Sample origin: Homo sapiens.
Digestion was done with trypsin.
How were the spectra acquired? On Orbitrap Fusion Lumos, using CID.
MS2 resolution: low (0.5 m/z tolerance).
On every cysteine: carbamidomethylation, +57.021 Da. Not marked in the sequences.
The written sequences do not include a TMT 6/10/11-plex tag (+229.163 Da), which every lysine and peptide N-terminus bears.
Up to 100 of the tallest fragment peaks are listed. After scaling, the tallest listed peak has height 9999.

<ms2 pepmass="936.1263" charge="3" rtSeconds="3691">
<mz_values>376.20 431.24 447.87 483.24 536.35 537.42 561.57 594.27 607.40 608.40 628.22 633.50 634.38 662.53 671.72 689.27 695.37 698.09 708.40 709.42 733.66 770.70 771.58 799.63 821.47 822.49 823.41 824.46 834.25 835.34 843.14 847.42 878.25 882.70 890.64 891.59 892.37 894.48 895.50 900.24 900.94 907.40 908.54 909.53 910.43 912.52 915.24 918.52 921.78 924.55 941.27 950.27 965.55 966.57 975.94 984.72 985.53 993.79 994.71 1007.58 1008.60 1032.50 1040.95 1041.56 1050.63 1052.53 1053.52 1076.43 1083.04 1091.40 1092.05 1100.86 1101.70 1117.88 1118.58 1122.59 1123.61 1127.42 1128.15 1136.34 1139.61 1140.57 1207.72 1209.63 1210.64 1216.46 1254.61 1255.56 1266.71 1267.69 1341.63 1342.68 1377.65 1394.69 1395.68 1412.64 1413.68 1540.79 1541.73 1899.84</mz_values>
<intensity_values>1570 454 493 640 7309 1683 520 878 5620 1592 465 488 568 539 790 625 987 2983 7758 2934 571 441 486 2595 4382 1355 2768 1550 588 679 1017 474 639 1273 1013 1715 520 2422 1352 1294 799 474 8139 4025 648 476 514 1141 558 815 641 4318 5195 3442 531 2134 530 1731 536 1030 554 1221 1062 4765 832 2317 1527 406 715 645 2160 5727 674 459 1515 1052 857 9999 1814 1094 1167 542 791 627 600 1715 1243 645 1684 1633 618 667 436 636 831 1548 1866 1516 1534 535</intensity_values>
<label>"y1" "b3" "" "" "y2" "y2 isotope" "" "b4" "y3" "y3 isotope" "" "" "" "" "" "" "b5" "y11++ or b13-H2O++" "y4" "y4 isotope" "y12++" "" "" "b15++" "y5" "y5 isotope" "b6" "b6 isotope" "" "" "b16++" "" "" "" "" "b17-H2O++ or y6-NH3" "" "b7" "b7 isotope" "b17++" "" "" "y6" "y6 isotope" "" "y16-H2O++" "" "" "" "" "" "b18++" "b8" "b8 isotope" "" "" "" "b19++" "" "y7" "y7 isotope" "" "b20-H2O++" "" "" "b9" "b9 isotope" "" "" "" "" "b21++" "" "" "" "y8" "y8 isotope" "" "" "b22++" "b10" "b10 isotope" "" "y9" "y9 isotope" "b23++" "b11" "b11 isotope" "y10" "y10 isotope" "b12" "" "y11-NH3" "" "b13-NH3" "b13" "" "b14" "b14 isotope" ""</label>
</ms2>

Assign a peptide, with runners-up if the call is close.
GGSYTQAASSDSAQGSDVSLTACK (99%)

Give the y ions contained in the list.
y1, y2, y3, y4, y5, y6, y7, y8, y9, y10 and y12.

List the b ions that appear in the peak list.
b3, b4, b5, b6, b7, b8, b9, b10, b11, b12, b13, b14, b15, b16, b17, b18, b19, b21, b22 and b23.